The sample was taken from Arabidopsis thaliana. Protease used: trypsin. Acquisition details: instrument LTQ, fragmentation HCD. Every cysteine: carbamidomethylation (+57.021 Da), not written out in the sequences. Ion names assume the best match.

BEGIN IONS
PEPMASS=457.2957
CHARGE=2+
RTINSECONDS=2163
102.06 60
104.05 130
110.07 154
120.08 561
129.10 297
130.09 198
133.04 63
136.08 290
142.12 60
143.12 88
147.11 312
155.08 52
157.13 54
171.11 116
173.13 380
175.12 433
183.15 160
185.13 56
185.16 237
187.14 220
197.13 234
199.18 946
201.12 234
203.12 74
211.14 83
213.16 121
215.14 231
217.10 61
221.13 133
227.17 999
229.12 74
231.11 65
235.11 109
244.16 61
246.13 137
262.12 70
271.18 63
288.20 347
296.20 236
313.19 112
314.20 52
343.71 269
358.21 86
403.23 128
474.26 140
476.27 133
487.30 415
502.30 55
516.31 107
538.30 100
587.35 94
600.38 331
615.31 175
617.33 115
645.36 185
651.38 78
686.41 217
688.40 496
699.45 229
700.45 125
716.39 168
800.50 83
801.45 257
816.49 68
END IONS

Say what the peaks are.
175.12 = y1 +R | 288.20 = y2 +L | 487.30 = y5 +GAA | 600.38 = y6 +L | 699.45 = y7 +V | 800.50 = y8 +T | 215.14 = b2 +LT | 314.20 = b3 +V | 271.18 = y2-NH3 | 197.13 = b2-H2O | 296.20 = b3-H2O | 187.14 = a2

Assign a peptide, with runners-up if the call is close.
LTVLGAALR
Certainty: confident

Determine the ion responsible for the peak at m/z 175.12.
m/z 175.12, ion y1, the last residue (R), charge 1+.

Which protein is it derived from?
Aspergillus nuclease S1 (AT9943_LOCUS16265, A0A7G2EZ87), residues 224 to 232 (other genes whose proteins hold it: 2).

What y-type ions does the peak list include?
y1, y2, y5, y6, y7 and y8.